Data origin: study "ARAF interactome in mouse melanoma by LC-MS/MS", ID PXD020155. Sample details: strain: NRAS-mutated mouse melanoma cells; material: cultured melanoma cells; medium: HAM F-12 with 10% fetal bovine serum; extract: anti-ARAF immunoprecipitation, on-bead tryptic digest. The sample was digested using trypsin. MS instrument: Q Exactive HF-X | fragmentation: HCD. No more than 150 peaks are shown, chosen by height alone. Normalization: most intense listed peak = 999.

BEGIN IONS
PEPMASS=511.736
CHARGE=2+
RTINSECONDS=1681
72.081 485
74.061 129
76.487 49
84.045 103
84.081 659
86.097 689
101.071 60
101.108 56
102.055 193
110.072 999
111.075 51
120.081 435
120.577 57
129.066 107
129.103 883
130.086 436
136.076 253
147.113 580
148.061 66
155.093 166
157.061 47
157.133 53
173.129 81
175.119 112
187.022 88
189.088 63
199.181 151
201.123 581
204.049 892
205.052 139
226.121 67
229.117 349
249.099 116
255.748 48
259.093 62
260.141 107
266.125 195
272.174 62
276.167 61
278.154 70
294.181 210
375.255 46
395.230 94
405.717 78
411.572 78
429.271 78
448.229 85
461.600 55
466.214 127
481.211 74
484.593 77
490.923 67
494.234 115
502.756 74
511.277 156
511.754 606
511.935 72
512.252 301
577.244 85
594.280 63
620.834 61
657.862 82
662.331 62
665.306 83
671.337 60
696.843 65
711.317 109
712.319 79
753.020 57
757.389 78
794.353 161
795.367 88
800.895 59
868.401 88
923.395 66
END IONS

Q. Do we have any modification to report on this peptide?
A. No.

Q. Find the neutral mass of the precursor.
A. (m/z − 1.00728) × 2 = 1021.457 Da.

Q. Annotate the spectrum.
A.
y1-H2O	129.103
imm. K-NH3	84.081
a2	201.123
y1	147.113
imm. V	72.081
y1-NH3	130.086
b2	229.117
imm. E	102.055
y7	794.353
y4	466.214
y2-H2O	260.141
imm. E-H2O	84.045
y5-NH3	577.244
y6	665.306
y2	278.154
y8	923.395
y5	594.280
imm. Q	101.071
imm. K	101.108

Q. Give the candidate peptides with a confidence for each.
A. VEEAQGMMK
Conf.: 99%
Runners-up: none in contention

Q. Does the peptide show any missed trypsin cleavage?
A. No missed sites.

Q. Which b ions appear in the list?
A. b2.

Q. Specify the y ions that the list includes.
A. y1, y2, y4, y5, y6, y7 and y8.